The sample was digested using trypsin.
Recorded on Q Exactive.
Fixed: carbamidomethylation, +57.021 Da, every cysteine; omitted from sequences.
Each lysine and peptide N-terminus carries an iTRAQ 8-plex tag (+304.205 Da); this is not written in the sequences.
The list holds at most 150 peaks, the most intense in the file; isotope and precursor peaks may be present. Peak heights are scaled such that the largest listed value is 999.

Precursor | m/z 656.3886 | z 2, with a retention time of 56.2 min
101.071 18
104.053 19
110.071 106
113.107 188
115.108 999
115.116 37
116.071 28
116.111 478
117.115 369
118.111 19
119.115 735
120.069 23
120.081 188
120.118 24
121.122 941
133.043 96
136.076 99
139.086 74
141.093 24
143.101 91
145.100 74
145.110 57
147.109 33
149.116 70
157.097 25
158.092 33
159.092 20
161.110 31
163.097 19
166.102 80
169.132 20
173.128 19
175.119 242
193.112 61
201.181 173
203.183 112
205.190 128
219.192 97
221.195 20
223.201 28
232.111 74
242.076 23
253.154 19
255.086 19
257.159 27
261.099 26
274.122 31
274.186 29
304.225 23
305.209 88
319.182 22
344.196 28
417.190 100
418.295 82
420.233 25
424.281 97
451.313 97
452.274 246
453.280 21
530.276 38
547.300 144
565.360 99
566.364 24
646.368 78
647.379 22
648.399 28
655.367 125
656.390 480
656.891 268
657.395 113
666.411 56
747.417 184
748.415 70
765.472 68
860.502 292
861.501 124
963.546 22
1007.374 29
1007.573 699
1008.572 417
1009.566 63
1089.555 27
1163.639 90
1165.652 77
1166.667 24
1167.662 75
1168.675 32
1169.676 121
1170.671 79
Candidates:
1. FLTVLCVR, 0.99
Modified residues: only the fixed ones
Molecular formula: C53[13C]7H102N15[15N]O14S
Calculated mass: 1310.7687 Da
Mass error: -4.6 ppm
Backbone bonds with an ion: 6 of 7
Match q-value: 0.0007
Protein match: Annexin (B7U3W3)
Stretches of unproven order: L5-C6
Interpreted peaks: 113.107 reporter, 115.108 reporter, 115.116 reporter, 116.111 reporter, 117.115 reporter, 118.111 reporter, 119.115 reporter, 120.118 reporter, 121.122 reporter, 133.043 Imm-C(cam), 158.092 y1-NH3, 175.119 y1, 257.159 y2-NH3, 274.186 y2, 305.209 tag ion, 417.190 y3-NH3, 424.281 a1, 452.274 b1, 453.280 b1 13C, 530.276 y4-NH3, 547.300 y4, 565.360 b2, 566.364 b2 13C, 646.368 y5, 647.379 parent-H2O(2+), 648.399 b3-H2O, 656.390 parent(2+), 656.891 parent(2+) 13C, 657.395 parent(2+) 13C2, 666.411 b3, 747.417 y6, 748.415 y6 13C, 765.472 b4, 860.502 y7, 861.501 y7 13C